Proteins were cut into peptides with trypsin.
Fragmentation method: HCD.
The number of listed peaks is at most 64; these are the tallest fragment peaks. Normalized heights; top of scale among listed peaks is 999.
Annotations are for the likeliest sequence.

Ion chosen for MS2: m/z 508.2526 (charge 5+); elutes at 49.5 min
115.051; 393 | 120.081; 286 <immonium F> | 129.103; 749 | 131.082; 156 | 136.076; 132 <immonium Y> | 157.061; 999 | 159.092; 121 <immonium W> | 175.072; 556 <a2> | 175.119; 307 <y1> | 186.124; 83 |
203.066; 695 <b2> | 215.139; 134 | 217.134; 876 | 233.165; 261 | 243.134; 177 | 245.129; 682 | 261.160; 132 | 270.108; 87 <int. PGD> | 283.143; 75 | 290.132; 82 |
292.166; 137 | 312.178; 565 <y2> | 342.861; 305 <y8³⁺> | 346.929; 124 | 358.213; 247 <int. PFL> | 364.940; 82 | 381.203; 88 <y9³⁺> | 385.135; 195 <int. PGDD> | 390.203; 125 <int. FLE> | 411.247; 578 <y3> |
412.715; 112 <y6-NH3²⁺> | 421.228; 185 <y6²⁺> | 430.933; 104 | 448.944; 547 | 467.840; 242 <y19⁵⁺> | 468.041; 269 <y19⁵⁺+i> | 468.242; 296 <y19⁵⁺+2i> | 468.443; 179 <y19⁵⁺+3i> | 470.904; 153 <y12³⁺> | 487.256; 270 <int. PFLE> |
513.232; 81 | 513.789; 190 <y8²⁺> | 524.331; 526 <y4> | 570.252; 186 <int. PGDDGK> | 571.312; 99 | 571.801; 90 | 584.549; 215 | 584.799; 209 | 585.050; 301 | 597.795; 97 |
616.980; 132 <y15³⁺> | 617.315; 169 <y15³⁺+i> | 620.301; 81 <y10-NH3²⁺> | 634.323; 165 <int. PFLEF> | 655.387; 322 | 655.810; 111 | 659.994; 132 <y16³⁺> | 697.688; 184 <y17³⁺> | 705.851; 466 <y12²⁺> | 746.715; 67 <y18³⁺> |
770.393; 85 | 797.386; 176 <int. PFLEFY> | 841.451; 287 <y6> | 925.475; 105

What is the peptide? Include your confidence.
SDPFLEFYKPGDDGKWMLVHR
Reliability: 99%